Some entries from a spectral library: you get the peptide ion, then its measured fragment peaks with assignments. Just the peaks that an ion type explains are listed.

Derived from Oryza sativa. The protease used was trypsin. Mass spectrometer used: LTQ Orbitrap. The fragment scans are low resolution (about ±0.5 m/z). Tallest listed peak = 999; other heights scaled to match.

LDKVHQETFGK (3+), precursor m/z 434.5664
129.08[32] [y1-H2O]
147.15[28] [y1]
201.22[21] [a2]
204.19[43] [y2]
229.11[74] [b2]
297.17[36] [b5^2]
346.39[239] [y6-H2O^2]
351.30[47] [y3]
355.26[64] [y6^2]
358.72[84] [y9^3]
452.35[63] [y4]
473.46[186] [y8^2]
528.77[116] [y9-NH3^2 or y9-H2O^2]
537.58[714] [y9^2]
578.59[111] [b10^2]
581.24[85] [y5]
582.37[15] [y5+i]
586.28[192] [y10-NH3^2 or y10-H2O^2]
593.41[125] [b5]
595.04[999] [y10^2]
709.39[72] [y6]
710.53[42] [y6+i]
846.43[33] [y7]
945.55[34] [y8]
Est. probability: 99%

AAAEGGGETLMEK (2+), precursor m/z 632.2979
213.93[20] [b3]
258.09[36] [y2-H2O]
276.27[41] [y2]
315.16[27] [a4]
325.13[22] [b4-H2O]
343.00[82] [b4]
400.01[26] [b5]
407.25[160] [y3]
457.31[40] [b6]
514.21[27] [b7]
520.31[65] [y4]
526.22[456] [y10^2]
561.28[417] [y11^2]
596.85[999] [y12^2]
621.35[57] [y5]
623.22[225] [p-H2O^2]
744.22[47] [b9]
807.36[131] [y7]
839.28[75] [b10-H2O]
857.20[143] [b10]
864.53[215] [y8]
903.48[28] [y9-H2O]
921.34[749] [y9]
922.22[16] [y9+i]
988.18[137] [b11]
1032.39[20] [y10-H2O]
1050.47[201] [y10]
1117.41[182] [b12]
Est. probability: 99%

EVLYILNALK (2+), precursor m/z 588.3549
200.97[52] [a2]
228.97[41] [b2]
260.29[24] [y2]
324.19[94] [b3-H2O]
331.25[50] [y3]
342.06[34] [b3]
445.25[336] [y4]
474.39[93] [y8^2]
487.07[573] [b4-H2O]
487.99[50] [b4-H2O+i]
505.38[57] [b4]
558.46[960] [y5]
600.25[344] [b5-H2O]
618.25[96] [b5]
671.48[999] [y6]
713.22[223] [b6-H2O]
731.25[109] [b6]
834.61[455] [y7]
898.53[64] [b8-H2O]
929.54[150] [y8-H2O]
947.50[362] [y8]
1011.38[227] [b9-H2O]
1029.35[121] [b9]
Est. probability: 99%